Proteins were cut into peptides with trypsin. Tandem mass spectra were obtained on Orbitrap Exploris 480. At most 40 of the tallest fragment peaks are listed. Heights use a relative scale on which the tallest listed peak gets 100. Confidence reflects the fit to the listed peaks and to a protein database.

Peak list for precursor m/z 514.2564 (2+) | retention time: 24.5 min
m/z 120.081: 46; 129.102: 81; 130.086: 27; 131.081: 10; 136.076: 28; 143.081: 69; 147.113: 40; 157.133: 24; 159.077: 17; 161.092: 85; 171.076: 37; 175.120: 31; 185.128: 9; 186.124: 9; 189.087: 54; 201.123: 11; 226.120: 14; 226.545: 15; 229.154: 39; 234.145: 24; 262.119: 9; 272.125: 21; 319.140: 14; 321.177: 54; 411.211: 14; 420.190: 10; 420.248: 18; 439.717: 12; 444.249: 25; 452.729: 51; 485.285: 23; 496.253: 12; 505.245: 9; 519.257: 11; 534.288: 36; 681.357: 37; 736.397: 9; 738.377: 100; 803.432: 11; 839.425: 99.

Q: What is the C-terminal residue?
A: K (lysine).

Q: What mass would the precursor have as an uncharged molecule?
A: The value is 1026.498 Da, the product of (m/z − 1.00728) and 2.

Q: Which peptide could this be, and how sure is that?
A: STTGFNVSSK
P(correct): 99%

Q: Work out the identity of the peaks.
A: 147.113 (y1), 234.145 (y2), 321.177 (y3), 420.248 (y4), 534.288 (y5), 681.357 (y6), 738.377 (y7), 839.425 (y8), 189.087 (b2), 129.102 (y1-H2O), 130.086 (y1-NH3), 411.211 (y8-H2O²⁺), 171.076 (b2-H2O), 272.125 (b3-H2O), 161.092 (a2), 505.245 (p-H2O²⁺), 131.081 (internal-TG-CO), 159.077 (internal-TG), 262.119 (internal-FN), 319.140 (internal-GFN), 420.190 (internal-TGFN), 120.081 (imm. F)

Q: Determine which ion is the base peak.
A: m/z 738.377 is labelled y7, which refers to the last 7 residues (GFNVSSK), charge 1+.

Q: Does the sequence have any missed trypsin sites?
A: Count: 0.

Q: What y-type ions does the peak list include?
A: y1, y2, y3, y4, y5, y6, y7 and y8.

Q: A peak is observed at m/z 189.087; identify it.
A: Identity of m/z 189.087: b2 - the first 2 residues (ST), charge 1+.